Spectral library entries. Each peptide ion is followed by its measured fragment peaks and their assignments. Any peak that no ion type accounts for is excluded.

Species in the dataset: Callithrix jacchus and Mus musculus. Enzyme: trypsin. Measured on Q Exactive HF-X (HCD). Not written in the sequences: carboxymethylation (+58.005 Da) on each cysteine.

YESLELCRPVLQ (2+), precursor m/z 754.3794
peak(130.05, 12) = y1-NH3
peak(136.08, 100) = Imm-Y
peak(147.08, 19) = y1
peak(243.13, 7) = y2-NH3
peak(260.16, 10) = y2
peak(265.12, 44) = a2
peak(293.11, 37) = b2
peak(312.15, 6) = ESL-H2O internal
peak(330.17, 5) = ESL internal
peak(362.13, 12) = b3-H2O
peak(380.14, 17) = b3
peak(456.28, 5) = y4
peak(612.38, 7) = y5
peak(773.40, 20) = y6
peak(886.48, 24) = y7
peak(1015.52, 25) = y8
peak(1128.59, 7) = y9
peak(1215.64, 24) = y10
Confidence: 0.99